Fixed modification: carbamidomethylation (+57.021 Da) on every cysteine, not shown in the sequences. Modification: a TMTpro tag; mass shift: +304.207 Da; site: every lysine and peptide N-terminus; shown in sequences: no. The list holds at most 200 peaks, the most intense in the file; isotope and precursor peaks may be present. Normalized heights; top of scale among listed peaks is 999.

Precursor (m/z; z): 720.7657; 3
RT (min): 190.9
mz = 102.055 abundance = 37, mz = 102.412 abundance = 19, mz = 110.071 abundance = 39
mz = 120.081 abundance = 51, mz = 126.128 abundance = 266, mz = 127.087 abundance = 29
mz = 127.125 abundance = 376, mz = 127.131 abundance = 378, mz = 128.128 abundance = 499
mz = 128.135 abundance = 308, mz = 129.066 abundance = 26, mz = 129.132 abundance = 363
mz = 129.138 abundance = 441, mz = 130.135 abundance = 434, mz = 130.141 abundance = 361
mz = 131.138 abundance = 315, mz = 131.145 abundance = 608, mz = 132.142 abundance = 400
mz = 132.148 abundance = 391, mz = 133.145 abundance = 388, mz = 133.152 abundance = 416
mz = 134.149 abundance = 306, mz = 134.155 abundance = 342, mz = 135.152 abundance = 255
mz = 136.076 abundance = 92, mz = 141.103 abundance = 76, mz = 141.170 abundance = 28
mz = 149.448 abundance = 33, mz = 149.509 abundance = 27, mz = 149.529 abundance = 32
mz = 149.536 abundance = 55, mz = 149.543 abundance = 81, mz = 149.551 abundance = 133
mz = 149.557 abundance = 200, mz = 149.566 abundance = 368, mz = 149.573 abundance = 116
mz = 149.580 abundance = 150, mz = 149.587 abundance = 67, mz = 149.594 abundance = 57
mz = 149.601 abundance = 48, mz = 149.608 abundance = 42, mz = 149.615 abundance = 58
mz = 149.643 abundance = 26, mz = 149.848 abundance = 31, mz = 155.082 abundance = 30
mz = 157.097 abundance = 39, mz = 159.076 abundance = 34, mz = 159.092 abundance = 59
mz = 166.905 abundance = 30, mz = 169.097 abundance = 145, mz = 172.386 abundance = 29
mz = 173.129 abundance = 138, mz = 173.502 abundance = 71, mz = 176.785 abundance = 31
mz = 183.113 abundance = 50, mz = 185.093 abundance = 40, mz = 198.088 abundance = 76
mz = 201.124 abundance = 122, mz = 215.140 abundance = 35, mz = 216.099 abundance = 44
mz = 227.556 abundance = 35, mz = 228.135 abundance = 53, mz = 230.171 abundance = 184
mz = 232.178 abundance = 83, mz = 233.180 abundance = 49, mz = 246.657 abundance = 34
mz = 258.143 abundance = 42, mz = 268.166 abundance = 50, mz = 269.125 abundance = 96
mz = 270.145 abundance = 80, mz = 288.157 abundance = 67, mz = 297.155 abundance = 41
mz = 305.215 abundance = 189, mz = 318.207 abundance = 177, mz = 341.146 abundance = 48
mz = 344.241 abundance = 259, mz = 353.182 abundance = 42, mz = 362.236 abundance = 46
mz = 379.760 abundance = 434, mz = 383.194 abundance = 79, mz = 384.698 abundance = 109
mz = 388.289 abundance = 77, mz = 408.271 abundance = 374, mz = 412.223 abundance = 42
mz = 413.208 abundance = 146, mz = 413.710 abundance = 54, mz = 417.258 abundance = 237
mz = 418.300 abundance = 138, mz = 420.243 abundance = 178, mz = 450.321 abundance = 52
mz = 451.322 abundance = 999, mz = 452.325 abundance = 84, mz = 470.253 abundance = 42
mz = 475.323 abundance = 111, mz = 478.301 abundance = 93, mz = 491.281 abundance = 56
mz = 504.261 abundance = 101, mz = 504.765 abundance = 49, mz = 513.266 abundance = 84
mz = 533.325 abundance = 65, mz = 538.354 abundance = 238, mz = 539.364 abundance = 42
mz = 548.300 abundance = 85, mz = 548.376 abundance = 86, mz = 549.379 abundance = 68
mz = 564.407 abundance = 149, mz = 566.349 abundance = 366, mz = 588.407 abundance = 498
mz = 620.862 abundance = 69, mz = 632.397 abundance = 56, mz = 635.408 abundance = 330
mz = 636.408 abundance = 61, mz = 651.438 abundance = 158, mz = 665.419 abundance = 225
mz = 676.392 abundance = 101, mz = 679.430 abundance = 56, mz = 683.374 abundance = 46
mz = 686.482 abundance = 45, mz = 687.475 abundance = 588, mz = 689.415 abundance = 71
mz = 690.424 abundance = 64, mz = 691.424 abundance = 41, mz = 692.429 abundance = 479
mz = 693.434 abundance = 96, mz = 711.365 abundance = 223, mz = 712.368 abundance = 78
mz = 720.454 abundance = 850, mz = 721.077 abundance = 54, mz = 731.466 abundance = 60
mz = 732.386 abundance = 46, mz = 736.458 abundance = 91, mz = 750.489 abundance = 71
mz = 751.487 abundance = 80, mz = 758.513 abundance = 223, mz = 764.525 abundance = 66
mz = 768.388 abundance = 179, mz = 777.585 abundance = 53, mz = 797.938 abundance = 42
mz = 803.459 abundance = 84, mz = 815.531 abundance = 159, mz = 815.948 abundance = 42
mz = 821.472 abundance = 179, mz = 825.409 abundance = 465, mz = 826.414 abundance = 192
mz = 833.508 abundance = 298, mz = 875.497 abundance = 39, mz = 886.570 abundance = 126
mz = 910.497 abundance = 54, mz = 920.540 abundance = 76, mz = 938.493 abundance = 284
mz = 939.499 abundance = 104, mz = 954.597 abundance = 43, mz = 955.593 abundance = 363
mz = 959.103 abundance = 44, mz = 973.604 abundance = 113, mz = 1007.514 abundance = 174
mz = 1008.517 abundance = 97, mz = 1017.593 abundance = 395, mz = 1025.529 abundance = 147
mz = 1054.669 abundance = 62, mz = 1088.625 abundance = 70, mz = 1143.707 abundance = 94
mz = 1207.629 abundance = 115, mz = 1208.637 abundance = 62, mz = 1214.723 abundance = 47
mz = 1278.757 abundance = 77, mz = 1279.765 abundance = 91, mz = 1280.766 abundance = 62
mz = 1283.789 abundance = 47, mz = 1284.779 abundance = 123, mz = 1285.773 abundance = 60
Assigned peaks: 451.32 is y1 +K; 566.35 is y2 +D; 665.42 is y3 +V; 736.46 is y4 +A; 833.51 is y5 +P; 417.26 is y5 2+; 920.54 is y6 +S; 1017.59 is y7 +P; 1088.63 is y8 +A; 362.24 is b1 +G; 475.32 is b2 +L; 588.41 is b3 +L; 687.48 is b4 +V; 758.51 is b5 +A; 815.53 is b6 +G; 886.57 is b7 +A; 973.60 is b8 +S; 1143.71 is b10 +VA; 955.59 is b8-H2O; 1054.67 is b9-H2O; 198.09 is internal GAS-H2O; 216.10 is internal GAS; 228.14 is internal VAG; 258.14 is internal ASV; 268.17 is internal VAP; 353.18 is internal APSP; 383.19 is internal PAVD; 305.22 is tag ion; 126.13 is tag reporter; 127.13 is tag reporter; 127.13 is tag reporter; 128.13 is tag reporter; 128.14 is tag reporter; 129.13 is tag reporter; 129.14 is tag reporter; 130.14 is tag reporter; 130.14 is tag reporter; 131.14 is tag reporter; 131.15 is tag reporter; 132.14 is tag reporter; 132.15 is tag reporter; 133.15 is tag reporter; 133.15 is tag reporter; 134.15 is tag reporter; 134.16 is tag reporter; 135.15 is tag reporter; 452.33 is y1 isotope
Call: GLLVAGASVAPSPAVDK
Match probability: 0.99
Elemental formula: C85[13C]14H168N20[15N]4O28; Monoisotopic mass: 2159.2811 Da; Error: -2.7 ppm; Explained intensity: 50%; Bonds covered: 16 of 16; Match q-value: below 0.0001; Source protein: Lysine-specific demethylase 5C (Kdm5c, P41230); Precursor neutral mass: 2159.275 Da; Residues the ladder does not order: none
Likely interfering peptide: DAGYGGLSLSIEGPSK, charge 3, m/z 720.40; its peaks: 491.28 is b2; 538.35 is y2; 548.30 is b3; 635.41 is y3; 692.43 is y4; 711.37 is b4; 768.39 is b5; 821.47 is y5; 825.41 is b6; 938.49 is b7; 1025.53 is b8

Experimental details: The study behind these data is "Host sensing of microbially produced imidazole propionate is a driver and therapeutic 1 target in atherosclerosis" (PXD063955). In terms of species, the sample is from Mus musculus. The peptides come from proteins digested with trypsin. Acquisition: HCD on Orbitrap Fusion.